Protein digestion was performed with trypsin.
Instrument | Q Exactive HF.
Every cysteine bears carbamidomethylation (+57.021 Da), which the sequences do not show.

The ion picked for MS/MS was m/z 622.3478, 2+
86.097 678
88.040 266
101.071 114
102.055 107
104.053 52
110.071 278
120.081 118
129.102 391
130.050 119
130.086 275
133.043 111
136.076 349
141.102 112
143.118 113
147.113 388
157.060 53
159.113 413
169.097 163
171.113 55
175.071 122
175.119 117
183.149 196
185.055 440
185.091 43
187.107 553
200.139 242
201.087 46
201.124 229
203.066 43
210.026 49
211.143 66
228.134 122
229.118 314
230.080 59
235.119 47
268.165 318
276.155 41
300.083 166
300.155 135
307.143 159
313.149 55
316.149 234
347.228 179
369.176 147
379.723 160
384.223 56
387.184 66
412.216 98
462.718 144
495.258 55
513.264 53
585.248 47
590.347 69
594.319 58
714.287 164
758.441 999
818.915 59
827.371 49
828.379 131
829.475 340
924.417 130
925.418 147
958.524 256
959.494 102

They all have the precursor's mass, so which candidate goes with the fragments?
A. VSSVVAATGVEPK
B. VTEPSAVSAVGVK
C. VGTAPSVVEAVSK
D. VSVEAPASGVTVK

Answer: D
Compare the matched b and y ions: 2 for A, 2 for B, 2 for C and 8 for D.

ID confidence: 99%
Annotation: 102.055 [immonium E] | 129.102 [y1-H2O+] | 130.086 [y1-NH3+] | 147.113 [y1+] | 159.113 [a2+] | 169.097 [b2-H2O+] | 187.107 [b2+] | 268.165 [b3-H2O+] | 300.155 [internal-VEA] | 313.149 [internal-PASG] | 316.149 [internal-SVE] | 347.228 [y3+] | 369.176 [internal-EAPA] | 379.723 [y8++] | 387.184 [internal-SVEA] | 412.216 [internal-PASGV] | 513.264 [internal-PASGVT] | 590.347 [y6+] | 758.441 [y8+] | 829.475 [y9+] | 958.524 [y10+]